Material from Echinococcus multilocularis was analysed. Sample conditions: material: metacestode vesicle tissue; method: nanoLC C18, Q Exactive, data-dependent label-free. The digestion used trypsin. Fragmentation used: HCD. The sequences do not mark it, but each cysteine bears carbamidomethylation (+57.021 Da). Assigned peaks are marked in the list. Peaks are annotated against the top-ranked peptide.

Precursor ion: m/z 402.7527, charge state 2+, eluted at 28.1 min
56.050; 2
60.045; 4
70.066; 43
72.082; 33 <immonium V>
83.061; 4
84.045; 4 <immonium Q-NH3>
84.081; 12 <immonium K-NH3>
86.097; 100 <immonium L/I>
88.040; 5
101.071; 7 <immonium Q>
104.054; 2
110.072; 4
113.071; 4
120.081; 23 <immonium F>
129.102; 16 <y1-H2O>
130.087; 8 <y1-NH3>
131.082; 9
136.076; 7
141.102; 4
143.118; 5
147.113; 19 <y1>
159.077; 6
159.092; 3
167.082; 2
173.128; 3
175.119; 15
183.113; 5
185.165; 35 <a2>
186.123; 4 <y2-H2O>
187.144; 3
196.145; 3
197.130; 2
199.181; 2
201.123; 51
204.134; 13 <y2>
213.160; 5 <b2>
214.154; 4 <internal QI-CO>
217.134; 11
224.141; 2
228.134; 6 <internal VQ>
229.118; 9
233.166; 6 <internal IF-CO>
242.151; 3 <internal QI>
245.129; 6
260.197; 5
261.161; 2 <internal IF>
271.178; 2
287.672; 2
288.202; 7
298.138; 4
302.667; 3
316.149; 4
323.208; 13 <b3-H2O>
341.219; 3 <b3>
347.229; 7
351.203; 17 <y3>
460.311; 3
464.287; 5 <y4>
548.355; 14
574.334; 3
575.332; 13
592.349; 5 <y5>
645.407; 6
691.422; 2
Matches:
1. LVQIFGK (confidence 99%)
Calculated monoisotopic mass: 803.4905 Da; Precursor error: +0.4 ppm; Explained intensity: 54%; Cleavages seen: 5 of 6; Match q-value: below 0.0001; Protein's organism: Echinococcus multilocularis; Observed mass: 803.491 Da